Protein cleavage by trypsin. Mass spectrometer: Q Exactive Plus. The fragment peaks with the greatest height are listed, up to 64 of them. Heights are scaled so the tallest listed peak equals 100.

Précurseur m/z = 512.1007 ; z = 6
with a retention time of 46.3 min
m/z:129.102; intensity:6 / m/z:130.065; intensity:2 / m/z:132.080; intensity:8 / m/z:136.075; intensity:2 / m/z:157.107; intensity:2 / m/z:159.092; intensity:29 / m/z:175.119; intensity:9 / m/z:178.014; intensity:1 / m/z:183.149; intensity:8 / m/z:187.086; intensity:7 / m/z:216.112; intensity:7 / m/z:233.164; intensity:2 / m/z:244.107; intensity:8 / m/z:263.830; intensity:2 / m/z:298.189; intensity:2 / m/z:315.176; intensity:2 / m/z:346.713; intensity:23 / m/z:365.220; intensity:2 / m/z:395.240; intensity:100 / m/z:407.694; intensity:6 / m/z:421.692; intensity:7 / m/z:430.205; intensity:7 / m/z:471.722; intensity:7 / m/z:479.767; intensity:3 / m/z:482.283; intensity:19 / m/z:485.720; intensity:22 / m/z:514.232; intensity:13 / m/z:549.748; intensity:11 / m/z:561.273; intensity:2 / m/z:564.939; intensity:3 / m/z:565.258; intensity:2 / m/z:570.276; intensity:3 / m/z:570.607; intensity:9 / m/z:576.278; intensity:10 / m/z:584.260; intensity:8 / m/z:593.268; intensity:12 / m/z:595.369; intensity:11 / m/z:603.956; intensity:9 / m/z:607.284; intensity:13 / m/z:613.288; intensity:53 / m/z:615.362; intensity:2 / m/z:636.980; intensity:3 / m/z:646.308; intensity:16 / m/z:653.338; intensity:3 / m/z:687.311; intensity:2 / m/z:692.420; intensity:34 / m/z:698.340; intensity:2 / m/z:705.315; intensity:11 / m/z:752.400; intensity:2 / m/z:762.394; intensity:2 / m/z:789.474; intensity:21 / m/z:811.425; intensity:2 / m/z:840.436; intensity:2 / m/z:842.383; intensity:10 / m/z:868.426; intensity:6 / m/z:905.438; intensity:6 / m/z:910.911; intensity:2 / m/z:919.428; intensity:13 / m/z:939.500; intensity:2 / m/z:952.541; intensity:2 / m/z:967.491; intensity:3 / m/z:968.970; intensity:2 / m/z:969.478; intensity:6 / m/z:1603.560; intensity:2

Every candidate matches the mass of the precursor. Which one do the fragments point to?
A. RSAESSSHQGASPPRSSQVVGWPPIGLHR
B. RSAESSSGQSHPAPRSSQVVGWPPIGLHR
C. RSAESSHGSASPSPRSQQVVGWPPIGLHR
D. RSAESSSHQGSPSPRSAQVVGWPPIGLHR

A
Totals of matched b and y ions: 23 for A, 17 for B, 17 for C and 21 for D.

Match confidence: 90%
Annotation: y1-H2O = 157.107; Imm-W = 159.092; y1 = 175.119; int. GW-CO = 216.112; int. GW = 244.107; y7^3 = 263.830; y5^2 = 298.189; b3 = 315.176; y6^2 = 346.713; int. PPIG = 365.220; y7^2 = 395.240; b8^2 = 421.692; y8-NH3^2 = 479.767; y4 = 482.283; b9^2 = 485.720; b10^2 = 514.232; b11^2 = 549.748; b17^3 = 570.607; b12-H2O^2 = 584.260; b12^2 = 593.268; y5 = 595.369; b18^3 = 613.288; int. PPIGLH = 615.362; b19^3 = 646.308; int. PPRSSQ = 653.338; b7-H2O = 687.311; y6 = 692.420; b21^3 = 698.340; b7 = 705.315; y7 = 789.474; b8 = 842.383; b18-NH3^2 = 910.911; b18^2 = 919.428; b19^2 = 968.970